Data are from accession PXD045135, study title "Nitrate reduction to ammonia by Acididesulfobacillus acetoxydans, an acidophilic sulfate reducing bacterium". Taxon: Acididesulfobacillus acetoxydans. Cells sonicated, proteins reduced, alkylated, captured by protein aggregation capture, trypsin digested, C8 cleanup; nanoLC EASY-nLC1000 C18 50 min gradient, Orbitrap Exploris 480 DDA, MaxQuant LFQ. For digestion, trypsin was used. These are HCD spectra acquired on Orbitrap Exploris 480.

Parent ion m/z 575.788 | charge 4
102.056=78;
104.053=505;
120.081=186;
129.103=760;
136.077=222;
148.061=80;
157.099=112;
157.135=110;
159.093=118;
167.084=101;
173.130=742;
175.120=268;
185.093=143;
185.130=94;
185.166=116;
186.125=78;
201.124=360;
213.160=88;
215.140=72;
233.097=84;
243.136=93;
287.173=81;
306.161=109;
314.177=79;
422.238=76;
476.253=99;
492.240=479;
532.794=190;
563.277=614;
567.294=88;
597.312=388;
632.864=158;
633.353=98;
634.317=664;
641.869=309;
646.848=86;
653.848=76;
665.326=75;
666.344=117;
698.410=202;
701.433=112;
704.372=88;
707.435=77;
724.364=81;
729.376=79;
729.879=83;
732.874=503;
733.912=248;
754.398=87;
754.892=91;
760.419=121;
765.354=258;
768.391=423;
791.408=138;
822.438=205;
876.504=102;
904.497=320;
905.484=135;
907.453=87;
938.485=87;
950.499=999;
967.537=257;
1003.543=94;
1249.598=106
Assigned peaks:
m/z 175.120: y1
m/z 306.161: y2
m/z 492.240: y3
m/z 563.277: y4
m/z 634.317: y5
m/z 765.354: y6
m/z 287.173: b3
m/z 476.253: b9++
m/z 532.794: b10++
m/z 597.312: b11++
m/z 646.848: b12++
m/z 704.372: b13++
m/z 732.874: b14++
m/z 768.391: b15++
m/z 724.364: b14-NH3++
m/z 665.326: internal-PITTHD
m/z 102.056: Imm-E
m/z 104.053: Imm-M
m/z 159.093: Imm-W
Suggested sequence: TGKPITTHDLEVDGAMAAWMR
Confidence in the match: 99%
Mods: none | Calculated mass: 2299.1089 Da | Share of listed intensity explained: 39% | Backbone bonds with an ion: 13 of 20 | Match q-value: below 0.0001 | Source protein: Formate--tetrahydrofolate ligase (fhs, A0A8S0VVP6) | Measured neutral mass: 2299.123 Da